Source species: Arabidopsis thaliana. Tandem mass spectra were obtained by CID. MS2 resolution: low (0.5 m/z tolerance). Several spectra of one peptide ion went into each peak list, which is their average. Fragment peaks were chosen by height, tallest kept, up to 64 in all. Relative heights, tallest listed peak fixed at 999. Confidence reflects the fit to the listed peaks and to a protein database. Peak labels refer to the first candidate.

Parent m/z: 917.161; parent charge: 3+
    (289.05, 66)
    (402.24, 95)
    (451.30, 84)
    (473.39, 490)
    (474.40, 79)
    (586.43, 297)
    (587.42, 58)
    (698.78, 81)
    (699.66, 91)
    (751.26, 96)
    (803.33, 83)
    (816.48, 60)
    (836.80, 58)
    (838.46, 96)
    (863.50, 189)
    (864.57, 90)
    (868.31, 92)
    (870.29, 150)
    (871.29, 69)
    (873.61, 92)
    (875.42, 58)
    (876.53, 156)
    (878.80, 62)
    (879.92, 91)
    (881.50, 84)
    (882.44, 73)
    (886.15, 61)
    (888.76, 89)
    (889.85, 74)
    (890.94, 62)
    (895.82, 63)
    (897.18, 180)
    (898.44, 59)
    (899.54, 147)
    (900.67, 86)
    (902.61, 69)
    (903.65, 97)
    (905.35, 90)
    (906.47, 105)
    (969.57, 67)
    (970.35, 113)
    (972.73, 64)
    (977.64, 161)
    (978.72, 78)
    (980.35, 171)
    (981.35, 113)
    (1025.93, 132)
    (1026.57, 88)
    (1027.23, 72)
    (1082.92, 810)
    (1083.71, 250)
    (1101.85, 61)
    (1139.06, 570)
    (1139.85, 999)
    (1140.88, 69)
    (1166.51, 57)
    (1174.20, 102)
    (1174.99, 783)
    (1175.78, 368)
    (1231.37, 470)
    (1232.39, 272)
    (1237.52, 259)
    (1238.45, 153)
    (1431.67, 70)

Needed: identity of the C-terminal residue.
Arginine (R).

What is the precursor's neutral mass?
Neutral mass = 3 × (m/z − 1.00728) = 2748.461 Da.

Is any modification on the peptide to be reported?
Yes, as follows: an iTRAQ 8-plex tag on the N-terminus and carbamidomethylation on C14.

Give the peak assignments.
289.05 y2 | 402.24 y3 | 473.39 y4 | 474.40 y4 M+1 | 586.43 y5 | 587.42 y5 M+1 | 699.66 y6 | 816.48 b12-18^2 | 838.46 y14^2 | 863.50 b5 | 864.57 b5 M+1 | 969.57 b14^2 | 972.73 y8 | 977.64 b6 | 978.72 b6 M+1 | 1025.93 b15^2 | 1082.92 b16^2 | 1139.06 b17^2 | 1174.99 b18^2 | 1231.37 b19^2

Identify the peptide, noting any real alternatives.
[iTRAQ8plex]-ALNFINPDELSMQC[Carbamidomethyl]ILIALNR
Conf.: 99%
Alternative assignments: none

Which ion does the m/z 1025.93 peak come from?
That peak, m/z 1025.93, is b15^2: the first 15 residues (ALNFINPDELSMQCI), charge 2+.

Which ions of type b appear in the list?
b5, b6, b14, b15, b16, b17, b18 and b19.

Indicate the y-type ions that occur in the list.
y2, y3, y4, y5, y6, y8 and y14.

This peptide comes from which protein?
15-cis-phytoene desaturase, chloroplastic/chromoplastic (PDS, Q07356), residues 268 to 288.